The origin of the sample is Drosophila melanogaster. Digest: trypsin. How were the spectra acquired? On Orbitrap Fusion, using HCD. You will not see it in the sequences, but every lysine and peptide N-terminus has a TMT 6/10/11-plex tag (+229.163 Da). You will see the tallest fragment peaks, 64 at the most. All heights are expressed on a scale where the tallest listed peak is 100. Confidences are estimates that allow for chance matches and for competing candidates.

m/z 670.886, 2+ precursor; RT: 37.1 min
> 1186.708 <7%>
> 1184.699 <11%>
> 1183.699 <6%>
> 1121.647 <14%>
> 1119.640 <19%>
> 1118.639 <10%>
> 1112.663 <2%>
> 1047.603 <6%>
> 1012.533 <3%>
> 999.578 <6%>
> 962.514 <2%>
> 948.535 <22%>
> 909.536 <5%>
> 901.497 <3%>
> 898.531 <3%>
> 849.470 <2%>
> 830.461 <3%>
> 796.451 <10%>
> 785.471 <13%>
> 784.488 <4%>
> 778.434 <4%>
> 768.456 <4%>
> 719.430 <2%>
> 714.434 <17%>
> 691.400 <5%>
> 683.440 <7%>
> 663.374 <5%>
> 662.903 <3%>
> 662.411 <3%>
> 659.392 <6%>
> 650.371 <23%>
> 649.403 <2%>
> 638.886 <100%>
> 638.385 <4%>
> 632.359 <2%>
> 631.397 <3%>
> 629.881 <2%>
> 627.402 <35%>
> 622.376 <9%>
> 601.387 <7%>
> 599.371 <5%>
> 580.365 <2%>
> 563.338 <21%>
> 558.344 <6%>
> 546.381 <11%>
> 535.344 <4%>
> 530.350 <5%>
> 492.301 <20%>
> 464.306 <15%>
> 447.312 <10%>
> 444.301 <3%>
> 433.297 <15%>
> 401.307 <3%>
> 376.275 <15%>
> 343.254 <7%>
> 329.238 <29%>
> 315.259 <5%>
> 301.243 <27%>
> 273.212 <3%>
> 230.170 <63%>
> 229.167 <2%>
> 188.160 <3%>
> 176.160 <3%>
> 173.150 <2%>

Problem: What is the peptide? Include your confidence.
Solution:
1. VYASPM(ox)AK	0.99

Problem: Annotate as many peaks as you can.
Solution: 376.28: y1, 447.31: y2, 691.40: y4, 778.43: y5, 849.47: y6, 1012.53: y7, 329.24: b1, 492.30: b2, 563.34: b3, 650.37: b4, 530.35: y3-CH4SO, 627.40: y4-CH4SO, 714.43: y5-CH4SO, 785.47: y6-CH4SO, 948.54: y7-CH4SO, 632.36: b4-H2O, 830.46: b6-CH4SO, 901.50: b7-CH4SO, 301.24: a1, 464.31: a2, 535.34: a3, 622.38: a4, 638.89: parent-CH4SO^2, 230.17: cleaved tag
Apparently also in the isolation window: LTNTHLGK (2+, m/z 671.42): 433.30: y2, 444.30: b2, 546.38: y3, 558.34: b3, 659.39: b4, 683.44: y4, 784.49: y5, 796.45: b5, 898.53: y6, 909.54: b6, 999.58: y7